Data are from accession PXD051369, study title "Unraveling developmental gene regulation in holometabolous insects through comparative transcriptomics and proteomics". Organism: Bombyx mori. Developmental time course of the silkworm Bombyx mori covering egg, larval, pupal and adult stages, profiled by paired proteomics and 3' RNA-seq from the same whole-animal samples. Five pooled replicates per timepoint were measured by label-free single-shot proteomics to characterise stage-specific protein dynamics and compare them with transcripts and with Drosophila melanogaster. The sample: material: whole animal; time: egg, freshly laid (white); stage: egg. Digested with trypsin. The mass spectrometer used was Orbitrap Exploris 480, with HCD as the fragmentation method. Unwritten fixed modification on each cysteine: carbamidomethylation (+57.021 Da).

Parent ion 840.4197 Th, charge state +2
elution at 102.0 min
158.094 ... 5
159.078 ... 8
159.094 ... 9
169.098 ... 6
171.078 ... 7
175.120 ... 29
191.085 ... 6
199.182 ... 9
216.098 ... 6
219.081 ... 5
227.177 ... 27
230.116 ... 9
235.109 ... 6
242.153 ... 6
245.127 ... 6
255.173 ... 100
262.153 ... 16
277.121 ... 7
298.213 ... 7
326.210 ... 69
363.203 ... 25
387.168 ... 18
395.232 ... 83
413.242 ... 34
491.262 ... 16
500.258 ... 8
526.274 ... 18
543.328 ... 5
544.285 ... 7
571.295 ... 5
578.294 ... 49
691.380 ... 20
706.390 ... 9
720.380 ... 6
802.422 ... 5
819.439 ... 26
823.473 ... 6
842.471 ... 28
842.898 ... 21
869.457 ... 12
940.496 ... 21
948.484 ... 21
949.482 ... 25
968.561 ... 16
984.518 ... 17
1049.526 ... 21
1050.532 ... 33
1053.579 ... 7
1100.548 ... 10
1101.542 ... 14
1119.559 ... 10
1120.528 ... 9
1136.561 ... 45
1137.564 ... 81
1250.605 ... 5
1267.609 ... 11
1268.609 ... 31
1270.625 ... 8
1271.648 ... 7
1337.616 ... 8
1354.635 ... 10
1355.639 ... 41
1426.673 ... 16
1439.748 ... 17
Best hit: (+27.99)-LIASMSTEQLSQTSR (90%)
Formula: C68H118N20O27S
Mass error: +3.1 ppm
Share of listed intensity explained: 58%
Backbone bonds with an ion: 13 of 14
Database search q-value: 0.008
Observed mass: 1678.825 Da
Order not fixed by the main ion series: L1-I2
Fragment matches:
158.094 → y1-NH3
159.078 → int. AS
175.120 → y1
191.085 → int. SM-CO
216.098 → int. SQ
219.081 → int. SM
227.177 → a2
230.116 → int. QT
242.153 → int. QL
245.127 → y2-NH3
255.173 → b2
262.153 → y2
298.213 → a3
326.210 → b3
363.203 → y3
395.232 → b4-H2O
413.242 → b4
491.262 → y4
526.274 → b5-H2O
544.285 → b5
578.294 → y5
691.380 → y6
819.439 → y7
948.484 → y8
949.482 → y8 iso1
1049.526 → y9
1136.561 → y10
1267.609 → y11
1337.616 → y12-NH3
1354.635 → y12